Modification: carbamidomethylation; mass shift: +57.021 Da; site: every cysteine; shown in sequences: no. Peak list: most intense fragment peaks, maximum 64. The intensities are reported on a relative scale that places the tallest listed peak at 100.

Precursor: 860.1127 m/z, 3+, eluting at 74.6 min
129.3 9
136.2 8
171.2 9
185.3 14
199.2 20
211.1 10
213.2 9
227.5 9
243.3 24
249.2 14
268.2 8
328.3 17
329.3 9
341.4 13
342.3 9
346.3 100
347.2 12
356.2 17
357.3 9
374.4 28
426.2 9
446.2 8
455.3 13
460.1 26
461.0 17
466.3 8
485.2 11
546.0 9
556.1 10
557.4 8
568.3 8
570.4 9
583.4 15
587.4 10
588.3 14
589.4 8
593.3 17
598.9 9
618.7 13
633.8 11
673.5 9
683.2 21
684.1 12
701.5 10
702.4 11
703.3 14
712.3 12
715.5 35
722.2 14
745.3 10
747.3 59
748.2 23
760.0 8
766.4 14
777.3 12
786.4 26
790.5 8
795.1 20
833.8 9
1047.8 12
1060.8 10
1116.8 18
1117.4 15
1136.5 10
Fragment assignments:
136.2,Imm-Y
243.3,b2 or b4++
249.2,y2
328.3,y3-H2O
346.3,y3
460.1,y4
485.2,b4
570.4,y5-H2O
588.3,y5
701.5,y6
703.3,b12++
715.5,b6
786.4,b7
790.5,y13++
1116.8,b19++
Candidate peptides: {"KNEIMVAPDKDYFLIVIQNPTE at M+1": "85%"}
Modified residues: none; Calculated monoisotopic mass: 2576.3196 Da; Matched intensity: 35%; Backbone bonds with an ion: 10 of 21; Neutral mass: 2577.316 Da (M+1 peak); Residues the ladder does not order: K1-I4, M5-V6, P8-D9, K10-Y12, F13-V16, T21-E22

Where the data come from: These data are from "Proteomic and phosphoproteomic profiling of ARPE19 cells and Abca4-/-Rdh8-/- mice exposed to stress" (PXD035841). Organisms in this study: Homo sapiens and Mus musculus. Recorded for this sample: genotype: Abca4-/-Rdh8-/- double knockout; material: retina. Proteins were subjected to digestion with trypsin. Instrument and fragmentation method: Orbitrap Fusion Lumos, HCD. Fragment tolerance: 0.5 m/z.